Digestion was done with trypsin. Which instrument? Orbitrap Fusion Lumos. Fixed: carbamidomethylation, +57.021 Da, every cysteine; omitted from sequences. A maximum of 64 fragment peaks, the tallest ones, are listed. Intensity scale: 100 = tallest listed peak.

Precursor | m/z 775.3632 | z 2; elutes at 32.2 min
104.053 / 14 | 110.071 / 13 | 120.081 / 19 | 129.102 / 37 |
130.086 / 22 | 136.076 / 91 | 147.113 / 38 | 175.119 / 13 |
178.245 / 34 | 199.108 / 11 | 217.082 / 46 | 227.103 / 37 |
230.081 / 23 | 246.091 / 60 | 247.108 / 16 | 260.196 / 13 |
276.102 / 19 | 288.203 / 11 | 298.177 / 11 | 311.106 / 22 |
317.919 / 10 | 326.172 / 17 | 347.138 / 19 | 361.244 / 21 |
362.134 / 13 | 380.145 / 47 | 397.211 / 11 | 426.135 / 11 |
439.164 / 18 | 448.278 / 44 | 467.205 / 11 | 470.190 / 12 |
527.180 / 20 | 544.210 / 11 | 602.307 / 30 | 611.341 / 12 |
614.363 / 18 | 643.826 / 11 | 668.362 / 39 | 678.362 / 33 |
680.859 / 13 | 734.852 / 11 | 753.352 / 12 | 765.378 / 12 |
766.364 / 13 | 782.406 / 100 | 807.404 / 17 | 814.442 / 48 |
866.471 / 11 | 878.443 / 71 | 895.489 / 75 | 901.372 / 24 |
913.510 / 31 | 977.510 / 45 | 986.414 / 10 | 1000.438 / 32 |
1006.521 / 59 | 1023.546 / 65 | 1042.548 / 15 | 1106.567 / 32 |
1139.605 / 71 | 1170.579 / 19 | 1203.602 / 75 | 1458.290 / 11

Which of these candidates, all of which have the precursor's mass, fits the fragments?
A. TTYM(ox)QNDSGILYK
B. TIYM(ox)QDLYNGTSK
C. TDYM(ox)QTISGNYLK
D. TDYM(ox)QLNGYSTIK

Answer: D
Matching the b and y ions to the spectrum gives 1 for A, 2 for B, 8 for C and 13 for D.

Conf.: 0.99
Fragment ions: 147.11 [y1] | 260.20 [y2] | 361.24 [y3] | 448.28 [y4] | 611.34 [y5] | 668.36 [y6] | 782.41 [y7] | 895.49 [y8] | 1023.55 [y9] | 1170.58 [y10] | 217.08 [b2] | 380.15 [b3] | 527.18 [b4] | 129.10 [y1-H2O] | 130.09 [y1-NH3] | 326.17 [y6-NH3(2+)] | 765.38 [y7-NH3] | 1006.52 [y9-NH3] | 362.13 [b3-H2O] | 766.36 [precursor-H2O(2+)] | 276.10 [int M(ox)Q] | 311.11 [int YM(ox)] | 426.14 [int DYM(ox)] | 439.16 [int YM(ox)Q] | 104.05 [immonium M] | 136.08 [immonium Y]
Probable second peptide in the scan: MNTPEVAEGSM(ox)VLR, charge 2, m/z 775.37; its peaks: 175.12 [y1] | 246.09 [b2] | 288.20 [y2] | 347.14 [b3] | 678.36 [y6] | 807.40 [y7] | 878.44 [y8] | 977.51 [y9] | 1203.60 [y11]